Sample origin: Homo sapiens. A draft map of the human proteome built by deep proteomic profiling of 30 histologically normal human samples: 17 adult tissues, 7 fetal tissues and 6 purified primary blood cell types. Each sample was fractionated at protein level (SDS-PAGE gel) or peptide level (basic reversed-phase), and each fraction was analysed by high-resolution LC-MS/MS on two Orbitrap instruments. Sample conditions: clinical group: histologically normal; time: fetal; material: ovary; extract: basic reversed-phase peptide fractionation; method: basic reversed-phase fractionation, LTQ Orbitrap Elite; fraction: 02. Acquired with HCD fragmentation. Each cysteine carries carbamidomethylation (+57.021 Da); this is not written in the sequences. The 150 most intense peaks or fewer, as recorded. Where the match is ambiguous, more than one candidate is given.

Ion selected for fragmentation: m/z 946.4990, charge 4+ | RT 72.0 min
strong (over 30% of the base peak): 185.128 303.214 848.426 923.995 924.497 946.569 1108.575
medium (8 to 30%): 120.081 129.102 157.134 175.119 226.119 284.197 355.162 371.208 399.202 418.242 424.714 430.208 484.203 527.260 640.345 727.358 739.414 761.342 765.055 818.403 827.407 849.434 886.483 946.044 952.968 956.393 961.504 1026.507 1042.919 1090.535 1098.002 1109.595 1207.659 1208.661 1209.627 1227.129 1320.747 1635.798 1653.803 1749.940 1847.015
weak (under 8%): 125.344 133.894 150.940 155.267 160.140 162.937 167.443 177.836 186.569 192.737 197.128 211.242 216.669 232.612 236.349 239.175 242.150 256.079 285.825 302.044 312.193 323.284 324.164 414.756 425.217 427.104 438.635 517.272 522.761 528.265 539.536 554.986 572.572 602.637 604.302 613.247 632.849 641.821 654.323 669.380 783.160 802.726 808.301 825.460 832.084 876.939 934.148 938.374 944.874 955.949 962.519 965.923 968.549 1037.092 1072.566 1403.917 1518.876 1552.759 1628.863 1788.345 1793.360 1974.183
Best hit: ALVPQEEELDDQKIQVTPPGFQLVFLPFADDKR
How sure: fairly high, 90%
Modified residues: none; Theoretical neutral mass: 3781.9567 Da; Error: +2.7 ppm; Bonds covered: 13 of 32; Source protein: X-ray repair cross-complementing protein 6 (XRCC6, P12956); Protein's organism: Homo sapiens
Marked peaks: 175.12: y1 | 303.21: y2 | 418.24: y3 | 604.30: y5 | 848.43: y7 | 424.71: y7 2+ | 961.50: y8 | 1108.58: y9 | 1207.66: y10 | 1320.75: y11 | 1749.94: y15 | 924.00: y16 2+ | 185.13: b2 | 284.20: b3 | 157.13: a2 | 197.13: VP internal | 226.12: PQ internal | 242.15: IQ internal | 355.16: PQE internal | 399.20: PPGF internal | 430.21: PGFQ internal | 484.20: PQEE internal | 527.26: PPGFQ internal | 613.25: PQEEE internal | 640.35: PPGFQL internal | 120.08: F immonium | 425.22: y7 2+ M+1 | 528.27: PPGFQ internal M+1 | 849.43: y7 M+1 | 924.50: y16 2+ M+1 | 1208.66: y10 M+1